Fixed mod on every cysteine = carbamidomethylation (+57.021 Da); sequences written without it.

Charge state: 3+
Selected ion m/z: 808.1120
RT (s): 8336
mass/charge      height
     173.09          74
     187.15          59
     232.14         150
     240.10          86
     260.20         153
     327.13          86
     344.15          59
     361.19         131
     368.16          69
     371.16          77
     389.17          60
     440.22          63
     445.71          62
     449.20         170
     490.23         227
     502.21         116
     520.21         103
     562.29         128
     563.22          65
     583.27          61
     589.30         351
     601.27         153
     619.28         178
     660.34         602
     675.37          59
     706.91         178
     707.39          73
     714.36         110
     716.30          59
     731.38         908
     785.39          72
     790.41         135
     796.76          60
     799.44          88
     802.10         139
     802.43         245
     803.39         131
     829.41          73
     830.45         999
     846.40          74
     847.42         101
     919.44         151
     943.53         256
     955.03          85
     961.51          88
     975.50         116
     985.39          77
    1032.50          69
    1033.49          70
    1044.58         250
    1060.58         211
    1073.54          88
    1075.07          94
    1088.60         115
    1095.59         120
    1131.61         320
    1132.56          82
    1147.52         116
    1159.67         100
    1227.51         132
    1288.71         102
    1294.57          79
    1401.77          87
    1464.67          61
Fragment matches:
y2	260.20
y7	847.42
y8	975.50
y9	1088.60
y11	1288.71
y12	1401.77
y17++	955.03
y6-H2O	714.36
y7-H2O	829.41
y19-NH3++	1075.07
b2-NH3	240.10
b3-NH3	368.16
b8-H2O++	445.71
b19-NH3++	1073.54
precursor-H2O+++	802.10
precursor-NH3+++	802.43
Call: QQQEGLSHLISIIKDDLEDIK
Confidence: highly likely, 90%
Modified residues: none
Molecular formula: C105H176N28O37
Monoisotopic mass: 2421.2751 Da
Precursor error: +16.1 ppm
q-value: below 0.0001
Taxon: Homo sapiens
Residues the ladder does not order: Q1-E4, G5-L9, S11-I12, D15-D19, I20-K21
Likely co-fragmented peptide: TASEMVLADDNFSTIVAAVEEGR, 3+, precursor 809.07. Ions: b2 173.09, y2 232.14, y3 361.19, y4 490.23, b5 520.21, y5 589.30, b6 619.28, y6 660.34, y7 731.38, y8 830.45, y9 943.53, y10 1044.58, y11 1131.61, b12 1294.57

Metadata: Organism: Homo sapiens. Recorded for this sample: strain: HK-2; material: cells. Digested with trypsin. Instrument: Q Exactive (fragmentation by HCD).